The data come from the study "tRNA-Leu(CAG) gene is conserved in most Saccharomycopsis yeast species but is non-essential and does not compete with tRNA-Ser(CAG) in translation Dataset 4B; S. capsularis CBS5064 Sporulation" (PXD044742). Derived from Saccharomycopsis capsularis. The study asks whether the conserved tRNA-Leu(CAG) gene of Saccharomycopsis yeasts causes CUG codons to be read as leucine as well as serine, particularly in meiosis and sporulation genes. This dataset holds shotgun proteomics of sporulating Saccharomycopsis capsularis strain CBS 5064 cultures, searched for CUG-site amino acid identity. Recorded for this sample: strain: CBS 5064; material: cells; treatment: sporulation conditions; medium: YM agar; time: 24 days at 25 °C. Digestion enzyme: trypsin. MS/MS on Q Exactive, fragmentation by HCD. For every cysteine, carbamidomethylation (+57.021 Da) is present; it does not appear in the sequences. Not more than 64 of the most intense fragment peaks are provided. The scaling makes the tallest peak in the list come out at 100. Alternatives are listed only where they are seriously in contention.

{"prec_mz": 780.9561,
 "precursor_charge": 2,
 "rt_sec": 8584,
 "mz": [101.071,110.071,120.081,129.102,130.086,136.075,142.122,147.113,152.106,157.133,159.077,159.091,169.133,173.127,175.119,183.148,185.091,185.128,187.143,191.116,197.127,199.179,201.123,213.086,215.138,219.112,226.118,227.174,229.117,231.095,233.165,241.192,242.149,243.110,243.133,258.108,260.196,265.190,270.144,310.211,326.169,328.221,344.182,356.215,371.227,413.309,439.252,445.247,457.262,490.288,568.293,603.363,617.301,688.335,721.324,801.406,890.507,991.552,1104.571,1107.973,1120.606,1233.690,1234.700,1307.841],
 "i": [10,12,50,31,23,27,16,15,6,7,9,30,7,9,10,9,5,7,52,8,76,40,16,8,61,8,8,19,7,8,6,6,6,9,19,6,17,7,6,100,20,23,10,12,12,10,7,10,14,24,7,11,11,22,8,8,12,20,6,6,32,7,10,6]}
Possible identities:
1) LTLLETSSLISE(me)LK | 0.80
Fragment ions: y1-H2O at 129.10, y1-NH3 at 130.09, y1 at 147.11, int SL-CO at 173.13, a2 at 187.14, b2-H2O at 197.13, int LL-CO at 199.18, int SL at 201.12, int ET-H2O at 213.09, b2 at 215.14, int LL at 227.17, int ET at 231.10, int LE at 243.13, y2 at 260.20, b3-H2O at 310.21, int LET-H2O at 326.17, b3 at 328.22, int LET at 344.18, int LLE at 356.22, int TLLE at 457.26, y4 at 490.29, y5 at 603.36, y8 at 890.51, y9 at 991.55, y10 at 1120.61, y11 at 1233.69, y11 iso1 at 1234.70